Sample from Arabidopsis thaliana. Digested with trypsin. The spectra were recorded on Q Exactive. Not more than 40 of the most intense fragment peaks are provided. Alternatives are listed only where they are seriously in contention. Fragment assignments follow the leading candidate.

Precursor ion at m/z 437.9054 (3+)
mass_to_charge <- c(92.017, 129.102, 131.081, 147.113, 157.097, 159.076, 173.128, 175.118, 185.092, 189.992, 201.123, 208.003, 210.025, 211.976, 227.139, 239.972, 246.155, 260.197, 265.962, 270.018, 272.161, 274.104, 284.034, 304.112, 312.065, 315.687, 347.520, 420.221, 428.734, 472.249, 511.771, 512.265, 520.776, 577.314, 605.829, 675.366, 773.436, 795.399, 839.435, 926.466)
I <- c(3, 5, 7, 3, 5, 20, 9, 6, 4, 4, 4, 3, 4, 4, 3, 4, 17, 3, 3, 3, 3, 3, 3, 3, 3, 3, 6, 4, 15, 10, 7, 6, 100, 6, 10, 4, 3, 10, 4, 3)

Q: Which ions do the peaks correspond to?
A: 175.118: y1, 246.155: y2, 315.687: y5^2+, 428.734: y7^2+, 472.249: y8^2+, 520.776: y9^2+, 347.520: y9^3+, 577.314: y10^2+, 605.829: y11^2+, 159.076: b2, 272.161: b3, 839.435: y7-NH3, 420.221: y7-NH3^2+, 926.466: y8-NH3, 511.771: y9-H2O^2+, 512.265: y9-NH3^2+, 131.081: a2, 157.097: int(PS-CO), 185.092: int(PS)

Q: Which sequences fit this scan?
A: TGLPSPERVEAR 99%